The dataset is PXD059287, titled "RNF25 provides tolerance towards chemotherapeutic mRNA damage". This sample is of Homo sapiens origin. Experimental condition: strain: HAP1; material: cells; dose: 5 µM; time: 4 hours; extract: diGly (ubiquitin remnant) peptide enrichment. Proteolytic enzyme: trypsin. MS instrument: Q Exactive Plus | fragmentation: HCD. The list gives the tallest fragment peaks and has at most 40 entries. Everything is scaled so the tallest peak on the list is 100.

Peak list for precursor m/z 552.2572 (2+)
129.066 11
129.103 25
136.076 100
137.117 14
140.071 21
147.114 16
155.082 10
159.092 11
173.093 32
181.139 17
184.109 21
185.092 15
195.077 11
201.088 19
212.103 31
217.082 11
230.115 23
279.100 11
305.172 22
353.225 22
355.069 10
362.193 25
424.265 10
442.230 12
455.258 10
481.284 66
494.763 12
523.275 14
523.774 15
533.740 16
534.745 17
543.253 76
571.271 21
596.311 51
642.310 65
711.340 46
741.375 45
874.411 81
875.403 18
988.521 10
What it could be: {"QTYDDGAATR(+6.02)": "near certain, 99%"}
Modifications: a heavy SILAC label on R10; Molecular formula: C38[13C]6H68N14O19; Monoisotopic mass: 1102.4986 Da; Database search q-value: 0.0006; Protein match: Zinc finger CCCH domain-containing protein 14 (ZC3H14, Q6PJT7); Residues: 145-154; Organism: Homo sapiens
Fragment ions:
* 129.07 = internal GA
* 136.08 = Imm-Y
* 155.08 = internal AT-H2O
* 173.09 = internal AT
* 181.14 = y1
* 212.10 = b2-H2O
* 230.12 = b2
* 279.10 = internal YD
* 353.23 = y3
* 424.27 = y4
* 481.28 = y5
* 543.25 = prec-H2O++
* 596.31 = y6
* 711.34 = y7
* 874.41 = y8